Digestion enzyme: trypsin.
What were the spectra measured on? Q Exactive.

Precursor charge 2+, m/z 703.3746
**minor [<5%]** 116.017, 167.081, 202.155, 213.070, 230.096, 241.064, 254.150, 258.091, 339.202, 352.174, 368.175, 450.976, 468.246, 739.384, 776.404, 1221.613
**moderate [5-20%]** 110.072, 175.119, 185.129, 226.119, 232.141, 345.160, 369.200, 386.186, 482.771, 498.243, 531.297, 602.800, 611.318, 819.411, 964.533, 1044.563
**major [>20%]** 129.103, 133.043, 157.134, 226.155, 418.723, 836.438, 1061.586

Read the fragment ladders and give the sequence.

Precursor: m/z 703.3746; charge: 2+; neutral mass: 1404.735 Da.

y series read C-terminus first; origin at water plus a proton (19.018):
y1 175.119: +156.101 = R
y2 232.141: +57.022 = G
y3 369.200: +137.059 = H
y4 498.243: +129.043 = E
y6 739.384: +241.141 = maybe L/I + Q; order not shown
y7 836.438: +97.054 = P
y8 964.533: +128.095 = K
y9 1061.586: +97.053 = P
y10 1221.613: +160.027 = C(+57.02)
Difference between MH+ and the last y ion: 184.13 = maybe A + L/I; order not shown

b ions: N-terminus first, starting mass one proton (1.007):
b2 185.129: +184.122 = maybe A + L/I; order not shown
b3 345.160: +160.031 = C(+57.02)

From these steps alone: {184.122}C(+57.02)PKP{241.141}EHGR.

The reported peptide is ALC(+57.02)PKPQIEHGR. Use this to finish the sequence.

184.122: AL, 184.121 by calculation
241.141: QI, 241.143 by calculation
Total: 1404.730 Da calculated, 1404.735 Da from the precursor.

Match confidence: 0.99
Fragment matches: immonium C(cam) at 133.043; y7 at 836.438; y9 at 1061.586; int. PK at 226.155; a2 at 157.134; y7 2+ at 418.723; y3 at 369.200; b2 at 185.129; int. C(+57.02)PK at 386.186; immonium H at 110.072; y1 at 175.119; int. PQ at 226.119; y8 at 964.533; y8 2+ at 482.771; y7-NH3 at 819.411; b3 at 345.160; y9 2+ at 531.297; y2 at 232.141; y4 at 498.243; y9-NH3 at 1044.563; y10-NH3 2+ at 602.800; y10 at 1221.613; y6 at 739.384; y3-NH3 at 352.174; int. C(+57.02)P-CO at 230.096; int. C(+57.02)P at 258.091; int. PQI at 339.202; int. PQIE at 468.246